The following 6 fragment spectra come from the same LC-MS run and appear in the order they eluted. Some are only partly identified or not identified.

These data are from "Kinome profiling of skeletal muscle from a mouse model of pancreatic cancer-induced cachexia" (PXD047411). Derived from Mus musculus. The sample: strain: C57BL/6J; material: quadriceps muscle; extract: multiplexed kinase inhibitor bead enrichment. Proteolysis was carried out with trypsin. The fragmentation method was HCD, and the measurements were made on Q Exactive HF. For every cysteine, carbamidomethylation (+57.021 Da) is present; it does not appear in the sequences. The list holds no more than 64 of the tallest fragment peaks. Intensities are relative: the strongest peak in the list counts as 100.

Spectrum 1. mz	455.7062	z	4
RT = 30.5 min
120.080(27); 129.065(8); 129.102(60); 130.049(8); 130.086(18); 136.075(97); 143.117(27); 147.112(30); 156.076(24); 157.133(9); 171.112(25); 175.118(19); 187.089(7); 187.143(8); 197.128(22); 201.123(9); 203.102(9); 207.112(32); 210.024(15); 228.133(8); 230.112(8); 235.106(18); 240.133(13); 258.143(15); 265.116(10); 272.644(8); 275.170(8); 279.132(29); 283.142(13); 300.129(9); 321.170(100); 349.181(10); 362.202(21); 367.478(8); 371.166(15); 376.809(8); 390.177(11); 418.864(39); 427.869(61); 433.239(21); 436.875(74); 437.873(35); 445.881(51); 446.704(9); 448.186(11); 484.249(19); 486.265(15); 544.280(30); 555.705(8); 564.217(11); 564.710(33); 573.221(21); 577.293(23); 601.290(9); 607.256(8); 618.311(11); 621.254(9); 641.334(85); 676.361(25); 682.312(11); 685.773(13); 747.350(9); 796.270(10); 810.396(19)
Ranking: {"QKYEETQAELEASQK with a potassium ion in place of a proton (+37.956 Da); the site is not settled": 0.40}
Identified fragments:
imm. Y: 136.075
y1-H2O: 129.102
b9-NH3^2: 564.710
y1: 147.112
b2-H2O^2: 120.080
b9^2: 573.221
y3: 362.202
y4: 433.239
y1-NH3: 130.086
y2-NH3: 258.143
b2-NH3: 240.133
b11-NH3^2: 685.773
b9-H2O^2: 564.217
b6^2: 390.177
b10-NH3^2: 621.254
y2: 275.170

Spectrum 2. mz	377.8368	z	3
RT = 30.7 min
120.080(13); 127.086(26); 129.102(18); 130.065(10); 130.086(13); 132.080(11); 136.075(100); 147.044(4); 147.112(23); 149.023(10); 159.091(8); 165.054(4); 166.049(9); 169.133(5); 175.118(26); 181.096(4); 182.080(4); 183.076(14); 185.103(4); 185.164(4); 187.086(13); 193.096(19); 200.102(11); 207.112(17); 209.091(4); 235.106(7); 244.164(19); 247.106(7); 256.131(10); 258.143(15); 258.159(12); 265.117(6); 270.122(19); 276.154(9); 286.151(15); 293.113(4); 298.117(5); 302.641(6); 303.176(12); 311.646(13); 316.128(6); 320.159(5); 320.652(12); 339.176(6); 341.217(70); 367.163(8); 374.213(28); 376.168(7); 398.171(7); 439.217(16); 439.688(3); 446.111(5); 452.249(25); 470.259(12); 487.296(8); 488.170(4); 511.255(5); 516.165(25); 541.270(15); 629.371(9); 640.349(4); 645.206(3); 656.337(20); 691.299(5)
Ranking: {"AQYEEIAQR plus an aluminium ion in place of three protons (+23.958 Da), site not determined": 0.90}
Identified fragments:
imm. Y: 136.075
y3: 374.213
y1: 175.118
b4: 516.165
y2-NH3: 286.151
b2-NH3: 183.076
y2: 303.176
b2: 200.102
y4: 487.296
y6-H2O^2: 376.168
int. YE[Cation:Al]E: 446.111
a4: 488.170
b5: 645.206

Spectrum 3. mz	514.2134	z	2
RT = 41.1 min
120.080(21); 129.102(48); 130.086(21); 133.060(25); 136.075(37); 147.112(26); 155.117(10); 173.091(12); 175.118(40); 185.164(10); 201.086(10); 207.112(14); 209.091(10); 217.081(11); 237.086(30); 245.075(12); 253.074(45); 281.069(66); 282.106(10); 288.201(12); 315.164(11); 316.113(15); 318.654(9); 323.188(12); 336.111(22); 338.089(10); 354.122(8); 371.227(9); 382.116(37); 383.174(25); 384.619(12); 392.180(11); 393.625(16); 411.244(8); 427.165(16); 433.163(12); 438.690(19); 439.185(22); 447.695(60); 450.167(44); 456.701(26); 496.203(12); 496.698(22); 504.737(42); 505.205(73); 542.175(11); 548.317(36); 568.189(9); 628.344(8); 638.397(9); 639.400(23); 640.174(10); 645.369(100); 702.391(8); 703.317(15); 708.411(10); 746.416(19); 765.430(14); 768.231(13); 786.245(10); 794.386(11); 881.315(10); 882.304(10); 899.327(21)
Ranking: {"DEEIDQLK and a calcium ion in place of two protons (+37.947 Da), position not fixed by the fragments": 0.90}
Identified fragments:
prec-H2O^2: 505.205
y7-H2O^2: 447.695
y1-H2O: 129.102
y1: 147.112
y7^2: 456.701
y6-H2O^2: 383.174
y1-NH3: 130.086
b6: 768.231
b2: 245.075
y6^2: 392.180
a2: 217.081
b5: 640.174
b7: 881.315
y5-H2O^2: 318.654
y3-NH3: 371.227

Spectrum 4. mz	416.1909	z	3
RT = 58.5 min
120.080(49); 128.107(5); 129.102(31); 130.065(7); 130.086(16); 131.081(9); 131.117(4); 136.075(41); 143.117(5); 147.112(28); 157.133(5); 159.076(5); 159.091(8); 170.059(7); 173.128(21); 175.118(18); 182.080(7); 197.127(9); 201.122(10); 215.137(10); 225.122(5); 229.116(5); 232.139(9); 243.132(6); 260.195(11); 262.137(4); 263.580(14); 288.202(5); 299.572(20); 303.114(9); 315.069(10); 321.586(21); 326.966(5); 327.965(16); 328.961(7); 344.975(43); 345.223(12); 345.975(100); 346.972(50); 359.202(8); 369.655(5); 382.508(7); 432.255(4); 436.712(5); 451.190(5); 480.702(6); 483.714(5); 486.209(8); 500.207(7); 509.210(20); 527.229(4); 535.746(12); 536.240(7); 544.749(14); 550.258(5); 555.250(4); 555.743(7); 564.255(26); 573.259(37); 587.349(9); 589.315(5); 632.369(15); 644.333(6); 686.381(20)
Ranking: {"TGSENDFVVLK and a calcium ion in place of two protons (+37.947 Da), position not fixed by the fragments": 0.90}
Identified fragments:
imm. F: 120.080
y10^2: 573.259
y1-H2O: 129.102
y1: 147.112
y10-H2O^2: 564.255
y1-NH3: 130.086
y9^2: 544.749
y9-H2O^2: 535.746
y2: 260.195
a2: 131.081
y9-NH3^2: 536.240
y10^3: 382.508
b2: 159.076
y7^2: 436.712

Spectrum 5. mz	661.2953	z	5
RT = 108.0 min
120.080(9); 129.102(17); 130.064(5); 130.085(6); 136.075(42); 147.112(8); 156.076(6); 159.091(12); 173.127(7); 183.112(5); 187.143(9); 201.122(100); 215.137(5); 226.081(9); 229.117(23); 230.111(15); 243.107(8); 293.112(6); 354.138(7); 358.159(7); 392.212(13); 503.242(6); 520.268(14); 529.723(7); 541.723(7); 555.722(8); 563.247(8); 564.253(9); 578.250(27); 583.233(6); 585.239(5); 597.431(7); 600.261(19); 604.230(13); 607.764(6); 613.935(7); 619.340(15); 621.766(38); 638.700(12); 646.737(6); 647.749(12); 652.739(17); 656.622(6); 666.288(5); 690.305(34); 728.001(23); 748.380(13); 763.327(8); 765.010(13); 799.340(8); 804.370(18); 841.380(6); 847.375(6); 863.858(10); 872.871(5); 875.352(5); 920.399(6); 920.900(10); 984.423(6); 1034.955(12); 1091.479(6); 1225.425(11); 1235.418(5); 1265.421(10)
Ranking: {"DIENQYETQITQIEHEVSSSGQEVQSSAK and a calcium ion in place of two protons (+37.947 Da), position not fixed by the fragments": 0.90}
Identified fragments:
a2: 201.122
imm. Y: 136.075
y19^3: 690.305
y20^3: 728.001
b2: 229.117
b5: 600.261
y22^3: 804.370
y1-H2O: 129.102
int. TQ: 230.111
y6: 619.340
y5: 520.268
y4: 392.212
y19^2: 1034.955
y16^2: 863.858
y17^2 iso1: 920.900
int. IT-CO: 187.143
y1: 147.112
int. NQ: 243.107
b6: 763.327
y15^2: 799.340
y10^2: 529.723
y17^3: 613.935
b3: 358.159
y17^2: 920.399
y18^3: 656.622
y5-NH3: 503.242
y23^3: 847.375
y18^2: 984.423
y1-NH3: 130.085
b5-NH3: 583.233
int. YE: 293.112
int. IT: 215.137
y13^2: 666.288

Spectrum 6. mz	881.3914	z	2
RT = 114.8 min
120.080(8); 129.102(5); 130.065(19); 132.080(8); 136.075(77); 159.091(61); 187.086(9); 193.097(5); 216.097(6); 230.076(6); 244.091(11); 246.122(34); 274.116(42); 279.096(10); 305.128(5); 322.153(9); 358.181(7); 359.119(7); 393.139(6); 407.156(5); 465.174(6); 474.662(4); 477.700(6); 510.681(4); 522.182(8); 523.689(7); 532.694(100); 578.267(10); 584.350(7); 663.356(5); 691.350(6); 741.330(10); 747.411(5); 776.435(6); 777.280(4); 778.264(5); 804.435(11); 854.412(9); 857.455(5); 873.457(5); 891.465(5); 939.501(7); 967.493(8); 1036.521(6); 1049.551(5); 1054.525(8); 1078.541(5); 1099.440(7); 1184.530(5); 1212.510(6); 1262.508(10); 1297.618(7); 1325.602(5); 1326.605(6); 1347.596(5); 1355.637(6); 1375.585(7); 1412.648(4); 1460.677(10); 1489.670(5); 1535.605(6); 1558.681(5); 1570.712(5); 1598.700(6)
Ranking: {"LISWYDNEYGYS[Dehydrated]NR": 0.35}
Identified fragments:
imm. Y: 136.075
imm. W: 159.091
y10: 1262.508
y6: 741.330
y5: 578.267
int. YDNE: 522.182
int. DNE: 359.119
y9: 1099.440
y3: 358.181
int. YDN: 393.139
y12: 1535.605
int. WYD: 465.174
b5: 663.356
b9: 1184.530
int. NEY: 407.156